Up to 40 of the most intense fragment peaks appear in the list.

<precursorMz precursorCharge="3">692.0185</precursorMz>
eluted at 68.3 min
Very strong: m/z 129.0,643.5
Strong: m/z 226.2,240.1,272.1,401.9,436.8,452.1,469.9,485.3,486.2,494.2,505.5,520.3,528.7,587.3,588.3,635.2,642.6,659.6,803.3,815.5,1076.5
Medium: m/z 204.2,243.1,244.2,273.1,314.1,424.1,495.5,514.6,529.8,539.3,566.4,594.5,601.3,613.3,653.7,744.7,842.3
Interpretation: KQGSSVFS(ph)PSSSTTKPQIK
Conf.: 0.45
Lower-ranked matches: KQGS(ph)SVFSPSSSTTKPQIK [0.20]; KQGSS(ph)VFSPSSSTTKPQIK [0.15]; KQGSSVFSPS(ph)SSTTKPQIK [0.05]
Positional isomers that this scan does not fully resolve.
Protein: Serine/threonine-protein kinase PKH3 (PKH3, Q03306)
Protein positions: 806-824
Protein's organism: Saccharomyces cerevisiae
Fragment annotation (best match): b2²⁺ or y1-H2O at 129.0 | b2-NH3 at 240.1 | y2-NH3 or y4²⁺ at 243.1 | b3 at 314.1 | y4 at 485.3 | b10-H3PO4²⁺ at 494.2 | y9²⁺ at 495.5 | b6 or y11²⁺ at 587.3 | y5 at 613.3 | b18³⁺ at 643.5 | parent-H3PO4³⁺ at 659.6 | y13²⁺ at 744.7 | b8-H3PO4 at 803.3 | y7 at 815.5 | y10 at 1076.5

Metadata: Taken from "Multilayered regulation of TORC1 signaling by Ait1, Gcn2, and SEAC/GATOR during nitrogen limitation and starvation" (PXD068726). The sample was prepared from Saccharomyces cerevisiae. Proteins reduced/alkylated (TCEP, iodoacetamide), digested with LysC then trypsin, C18 desalted, phosphopeptides enriched with Ti(IV)-IMAC (flow-through kept for total protein); label-free LC-MS/MS on Orbitrap Fusion Lumos. Enzyme used for proteolysis: trypsin. Acquired on Orbitrap Fusion Lumos. The fragment scans are low resolution (about ±0.5 m/z).